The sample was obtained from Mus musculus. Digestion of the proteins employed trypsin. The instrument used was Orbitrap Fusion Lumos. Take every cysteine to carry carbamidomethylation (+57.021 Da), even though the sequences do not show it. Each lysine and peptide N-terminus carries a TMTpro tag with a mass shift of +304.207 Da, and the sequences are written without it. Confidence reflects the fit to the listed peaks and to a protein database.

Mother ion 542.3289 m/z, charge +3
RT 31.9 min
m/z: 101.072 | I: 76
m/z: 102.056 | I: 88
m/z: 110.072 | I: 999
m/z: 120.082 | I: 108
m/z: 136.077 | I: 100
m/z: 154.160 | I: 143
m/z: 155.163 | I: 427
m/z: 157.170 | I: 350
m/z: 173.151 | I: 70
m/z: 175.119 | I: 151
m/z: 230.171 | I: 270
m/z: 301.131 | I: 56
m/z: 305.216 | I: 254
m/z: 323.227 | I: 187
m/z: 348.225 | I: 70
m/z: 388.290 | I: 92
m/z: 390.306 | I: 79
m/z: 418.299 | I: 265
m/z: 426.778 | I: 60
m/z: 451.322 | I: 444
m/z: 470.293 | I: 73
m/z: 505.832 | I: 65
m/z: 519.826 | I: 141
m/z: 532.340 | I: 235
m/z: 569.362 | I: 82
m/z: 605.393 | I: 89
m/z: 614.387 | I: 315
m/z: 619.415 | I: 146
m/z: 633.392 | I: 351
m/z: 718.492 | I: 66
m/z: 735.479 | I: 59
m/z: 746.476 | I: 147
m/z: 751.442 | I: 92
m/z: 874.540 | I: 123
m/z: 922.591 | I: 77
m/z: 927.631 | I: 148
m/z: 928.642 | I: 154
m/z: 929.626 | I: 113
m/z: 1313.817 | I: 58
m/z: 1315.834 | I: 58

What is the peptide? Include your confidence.
* LNTLQHYK (0.99)

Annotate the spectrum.
101.072 -> Imm-Q, 110.072 -> Imm-H, 136.077 -> Imm-Y, 301.131 -> internal HY, 305.216 -> tag ion, 390.306 -> a_1, 418.299 -> b_1, 451.322 -> y_1, 532.340 -> b_2, 605.393 -> a_3, 614.387 -> y_2, 633.392 -> b_3, 746.476 -> b_4, 751.442 -> y_3, 874.540 -> b_5